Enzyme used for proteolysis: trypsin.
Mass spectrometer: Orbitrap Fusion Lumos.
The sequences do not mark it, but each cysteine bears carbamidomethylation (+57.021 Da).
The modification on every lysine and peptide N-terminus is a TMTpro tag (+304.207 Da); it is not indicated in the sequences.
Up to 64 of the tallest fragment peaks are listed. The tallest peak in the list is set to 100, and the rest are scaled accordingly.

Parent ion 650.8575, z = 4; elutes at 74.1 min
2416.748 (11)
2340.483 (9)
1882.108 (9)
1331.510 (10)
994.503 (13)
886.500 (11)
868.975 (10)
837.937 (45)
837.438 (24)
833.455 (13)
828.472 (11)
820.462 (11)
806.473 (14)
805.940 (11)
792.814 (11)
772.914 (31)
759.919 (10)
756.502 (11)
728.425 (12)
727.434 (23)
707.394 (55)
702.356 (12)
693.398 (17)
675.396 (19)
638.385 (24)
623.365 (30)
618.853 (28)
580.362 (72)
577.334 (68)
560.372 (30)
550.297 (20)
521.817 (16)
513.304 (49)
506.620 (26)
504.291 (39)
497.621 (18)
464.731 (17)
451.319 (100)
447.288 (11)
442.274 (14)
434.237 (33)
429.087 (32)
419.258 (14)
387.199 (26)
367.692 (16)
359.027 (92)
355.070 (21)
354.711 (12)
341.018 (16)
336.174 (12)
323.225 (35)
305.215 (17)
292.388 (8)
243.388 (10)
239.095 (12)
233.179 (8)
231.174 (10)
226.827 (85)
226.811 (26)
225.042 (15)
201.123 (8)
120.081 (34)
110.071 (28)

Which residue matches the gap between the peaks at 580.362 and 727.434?
Difference 147.072, in line with phenylalanine (F) (residue mass 147.068).

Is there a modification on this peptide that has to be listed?
Yes, the peptide bears oxidation on M9.

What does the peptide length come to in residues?
A total of 17 residues.

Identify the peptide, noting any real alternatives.
1. RPVVPGDQM[+15.9949]IMEVTFEK	0.95

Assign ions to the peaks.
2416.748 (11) unassigned
2340.483 (9) unassigned
1882.108 (9) unassigned
1331.510 (10) unassigned
994.503 (13) unassigned
886.500 (11) unassigned
868.975 (10) unassigned
837.937 (45) b12(2+) iso1
837.438 (24) b12(2+)
833.455 (13) unassigned
828.472 (11) y4
820.462 (11) unassigned
806.473 (14) unassigned
805.940 (11) unassigned
792.814 (11) unassigned
772.914 (31) b11(2+)
759.919 (10) unassigned
756.502 (11) b4
728.425 (12) unassigned
727.434 (23) y3
707.394 (55) b10(2+)
702.356 (12) unassigned
693.398 (17) unassigned
675.396 (19) unassigned
638.385 (24) unassigned
623.365 (30) unassigned
618.853 (28) unassigned
580.362 (72) y2
577.334 (68) b8(2+)
560.372 (30) unassigned
550.297 (20) unassigned
521.817 (16) unassigned
513.304 (49) b7(2+)
506.620 (26) unassigned
504.291 (39) unassigned
497.621 (18) unassigned
464.731 (17) unassigned
451.319 (100) y1
447.288 (11) unassigned
442.274 (14) unassigned
434.237 (33) unassigned
429.087 (32) unassigned
419.258 (14) unassigned
387.199 (26) unassigned
367.692 (16) unassigned
359.027 (92) unassigned
355.070 (21) unassigned
354.711 (12) unassigned
341.018 (16) unassigned
336.174 (12) unassigned
323.225 (35) unassigned
305.215 (17) whole tag
292.388 (8) unassigned
243.388 (10) unassigned
239.095 (12) unassigned
233.179 (8) unassigned
231.174 (10) unassigned
226.827 (85) unassigned
226.811 (26) unassigned
225.042 (15) unassigned
201.123 (8) unassigned
120.081 (34) immonium F
110.071 (28) unassigned

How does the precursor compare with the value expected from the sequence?
Error +0.4 ppm vs. calculated m/z 650.8573.

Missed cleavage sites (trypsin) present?
Zero.

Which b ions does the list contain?
b4, b7, b8, b10, b11 and b12.